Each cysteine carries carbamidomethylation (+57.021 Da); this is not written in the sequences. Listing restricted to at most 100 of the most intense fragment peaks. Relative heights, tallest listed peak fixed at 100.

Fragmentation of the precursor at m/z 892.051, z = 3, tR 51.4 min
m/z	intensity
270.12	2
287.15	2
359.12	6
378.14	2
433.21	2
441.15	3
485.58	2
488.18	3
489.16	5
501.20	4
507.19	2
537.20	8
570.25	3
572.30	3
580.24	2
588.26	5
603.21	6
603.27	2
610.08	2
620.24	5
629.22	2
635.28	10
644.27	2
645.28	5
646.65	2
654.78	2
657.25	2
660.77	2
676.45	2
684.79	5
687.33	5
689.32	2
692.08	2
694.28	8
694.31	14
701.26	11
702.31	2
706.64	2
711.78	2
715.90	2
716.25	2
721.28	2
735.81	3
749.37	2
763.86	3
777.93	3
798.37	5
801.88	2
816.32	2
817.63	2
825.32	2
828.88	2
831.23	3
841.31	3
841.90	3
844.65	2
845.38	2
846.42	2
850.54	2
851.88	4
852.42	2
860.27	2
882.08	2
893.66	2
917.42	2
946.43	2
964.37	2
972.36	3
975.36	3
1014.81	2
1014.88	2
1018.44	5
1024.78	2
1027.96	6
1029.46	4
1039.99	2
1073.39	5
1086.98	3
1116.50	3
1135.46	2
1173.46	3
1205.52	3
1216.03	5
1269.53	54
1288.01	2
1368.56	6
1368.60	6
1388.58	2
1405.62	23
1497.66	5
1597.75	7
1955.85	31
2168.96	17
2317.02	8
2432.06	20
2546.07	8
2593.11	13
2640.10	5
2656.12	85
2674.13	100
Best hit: QDDFNVDENTKVPVTMM(ox)NM(ox)EER
Assignment confidence: 0.55
Other possibilities: QDDFNVDENTKVPVTM(ox)MNM(ox)EER - 0.40
Neutral mass: 2673.131 Da
Interpreted peaks (top candidate): 433.21 -> y3 | 580.24 -> y4 | 694.28 -> y5 | 841.31 -> y6 | 972.36 -> y7 | 1073.39 -> y8 | 537.20 -> y8(2+) | 1269.53 -> y10 | 635.28 -> y10(2+) | 1368.60 -> y11 | 1597.75 -> y13 | 1955.85 -> y16 | 1027.96 -> y17(2+) | 2168.96 -> y18 | 1216.03 -> y20(2+) | 2546.07 -> y21 | 359.12 -> b3 | 620.24 -> b5 | 1405.62 -> b12 | 917.42 -> b16(2+) | 1205.52 -> y10-CH4SO | 603.27 -> y10-CH4SO(2+) | 488.18 -> b4-H2O | 489.16 -> b4-NH3 | 603.21 -> b5-NH3 | 816.32 -> b7-H2O | 1388.58 -> b12-NH3 | 694.31 -> b12-H2O(2+) | 2674.13 -> parent

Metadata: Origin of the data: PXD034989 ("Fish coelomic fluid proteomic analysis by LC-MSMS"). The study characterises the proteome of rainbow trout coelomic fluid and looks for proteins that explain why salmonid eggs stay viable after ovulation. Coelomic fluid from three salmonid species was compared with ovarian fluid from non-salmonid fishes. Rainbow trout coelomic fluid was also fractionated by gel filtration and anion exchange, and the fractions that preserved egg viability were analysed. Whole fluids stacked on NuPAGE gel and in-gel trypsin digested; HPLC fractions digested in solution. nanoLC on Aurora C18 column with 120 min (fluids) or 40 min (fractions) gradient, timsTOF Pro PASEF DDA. The enzyme used for digestion was trypsin. The spectra were recorded on timsTOF Pro.